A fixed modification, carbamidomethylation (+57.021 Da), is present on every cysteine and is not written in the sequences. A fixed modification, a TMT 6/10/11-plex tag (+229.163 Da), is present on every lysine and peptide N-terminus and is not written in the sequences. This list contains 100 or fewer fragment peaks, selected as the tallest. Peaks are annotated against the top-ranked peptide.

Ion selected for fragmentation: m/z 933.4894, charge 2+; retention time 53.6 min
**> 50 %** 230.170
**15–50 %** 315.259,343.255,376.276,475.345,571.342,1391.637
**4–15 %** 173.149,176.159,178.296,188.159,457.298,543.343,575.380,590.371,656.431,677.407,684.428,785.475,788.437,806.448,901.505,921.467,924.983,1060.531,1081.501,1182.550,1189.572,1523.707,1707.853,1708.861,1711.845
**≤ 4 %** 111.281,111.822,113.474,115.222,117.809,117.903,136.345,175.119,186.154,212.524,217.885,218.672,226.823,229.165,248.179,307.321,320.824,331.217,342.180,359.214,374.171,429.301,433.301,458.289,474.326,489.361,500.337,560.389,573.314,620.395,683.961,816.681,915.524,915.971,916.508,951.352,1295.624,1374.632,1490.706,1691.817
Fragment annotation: 376.276: y1, 475.345: y2, 590.371: y3, 677.407: y4, 806.448: y5, 921.467: y6, 1081.501: y7, 1182.550: y8, 1295.624: y9, 1523.707: y11, 343.255: b1, 457.298: b2, 571.342: b3, 684.428: b4, 785.475: b5, 1060.531: b7, 1189.572: b8, 1391.637: b10, 1490.706: b11, 788.437: y5-H2O, 315.259: a1, 429.301: a2, 543.343: a3, 656.431: a4, 924.983: p-NH3 2+, 342.180: int(NNL), 230.170: cleaved tag
Top hit: LNNLTCDESDVK [confident]
Theoretical neutral mass: 1864.9606 Da | Mass error: +1.9 ppm | Share of listed intensity explained: 74% | Bonds covered: 11 of 11

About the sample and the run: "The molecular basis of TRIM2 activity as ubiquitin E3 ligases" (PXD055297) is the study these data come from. Species listed for the study: Homo sapiens and Mus musculus. For digestion, trypsin was used. Fragmentation method: HCD.